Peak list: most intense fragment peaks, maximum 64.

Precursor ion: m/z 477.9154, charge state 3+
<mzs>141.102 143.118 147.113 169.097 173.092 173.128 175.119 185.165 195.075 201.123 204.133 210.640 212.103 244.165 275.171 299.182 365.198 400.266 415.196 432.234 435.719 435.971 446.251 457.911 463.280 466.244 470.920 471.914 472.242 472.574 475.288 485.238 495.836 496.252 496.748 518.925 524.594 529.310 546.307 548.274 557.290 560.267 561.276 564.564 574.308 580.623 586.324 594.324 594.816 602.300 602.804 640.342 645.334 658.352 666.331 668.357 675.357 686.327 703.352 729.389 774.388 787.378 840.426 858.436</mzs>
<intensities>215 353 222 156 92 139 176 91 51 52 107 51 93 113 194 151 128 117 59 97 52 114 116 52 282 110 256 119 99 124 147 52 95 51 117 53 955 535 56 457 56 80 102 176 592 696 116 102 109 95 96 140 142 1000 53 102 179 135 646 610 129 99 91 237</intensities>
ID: [Carbamyl]-VRFQEAEERPK
Est. probability: 99%
Mods: carbamylation on the N-terminus; Monoisotopic mass: 1430.7266 Da; Matched intensity: 48%; Backbone bonds with an ion: 10 of 10; Organism: Homo sapiens; Observed mass: 1430.724 Da
Fragment matches:
m/z 147.113: y1
m/z 244.165: y2
m/z 299.182: b2
m/z 365.198: y6 2+
m/z 400.266: y3
m/z 415.196: internal EER
m/z 432.234: internal RFQ
m/z 446.251: b3
m/z 471.914: prec-H2O 3+
m/z 472.242: prec-NH3 3+
m/z 472.574: prec-NH3 3+ 13C
m/z 485.238: y8-NH3 2+
m/z 529.310: y4
m/z 561.276: internal RFQE
m/z 574.308: b4
m/z 640.342: y5-H2O
m/z 645.334: y10 2+
m/z 658.352: y5
m/z 675.357: a5
m/z 686.327: b5-NH3
m/z 703.352: b5
m/z 729.389: y6
m/z 774.388: b6
m/z 840.426: y7-H2O
m/z 858.436: y7

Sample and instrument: Origin (species): Homo sapiens. Conditions of this sample: strain: NB4; material: cells; medium: RPMI-1640; method: label-free nanoLC-MS/MS, Q Exactive, Top10 HCD. The digest was prepared with trypsin. Frag. method: HCD.